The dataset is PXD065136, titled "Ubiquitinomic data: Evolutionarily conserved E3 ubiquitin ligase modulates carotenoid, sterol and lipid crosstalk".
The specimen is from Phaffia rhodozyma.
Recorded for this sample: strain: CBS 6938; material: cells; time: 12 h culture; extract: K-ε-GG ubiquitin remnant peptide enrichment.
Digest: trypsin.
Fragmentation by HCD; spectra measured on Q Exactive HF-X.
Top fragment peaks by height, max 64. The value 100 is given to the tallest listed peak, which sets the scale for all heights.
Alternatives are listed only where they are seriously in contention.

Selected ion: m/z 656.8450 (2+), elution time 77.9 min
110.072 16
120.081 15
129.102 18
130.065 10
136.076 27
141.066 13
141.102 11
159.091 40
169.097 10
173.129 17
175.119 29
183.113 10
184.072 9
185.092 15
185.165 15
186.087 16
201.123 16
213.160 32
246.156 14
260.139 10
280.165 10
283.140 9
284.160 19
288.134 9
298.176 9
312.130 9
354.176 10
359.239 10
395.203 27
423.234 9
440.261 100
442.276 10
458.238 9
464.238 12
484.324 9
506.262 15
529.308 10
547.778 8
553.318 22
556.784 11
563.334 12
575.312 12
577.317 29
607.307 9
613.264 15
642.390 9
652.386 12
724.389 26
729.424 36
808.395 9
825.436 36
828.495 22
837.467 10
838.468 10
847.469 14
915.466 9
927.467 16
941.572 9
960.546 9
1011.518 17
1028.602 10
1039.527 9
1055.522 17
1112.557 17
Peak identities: y1 (175.119); y2 (246.156); y4 (440.261); y5 (577.317); y6 (724.389); y7 (825.436); y8 (1011.518); y8++ (506.262); y9 (1112.557); y9++ (556.784); y10++ (607.307); b2 (201.123); y4-NH3 (423.234); y9-H2O++ (547.778); b2-H2O (183.113); b3-H2O (284.160); a2 (173.129); int PA-CO (141.102); int PA (169.097); int TW-CO (260.139); int TW (288.134); imm. H (110.072); imm. F (120.081); imm. W (159.091)
Interpretation: VTTWTFHPPAR
Match confidence: 99%
PTMs: none
Calculated monoisotopic mass: 1311.6724 Da
Precursor mass error: +2.3 ppm
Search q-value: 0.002
Taxon: Phaffia rhodozyma
Measured neutral mass: 1311.675 Da
Order not shown by the fragments: none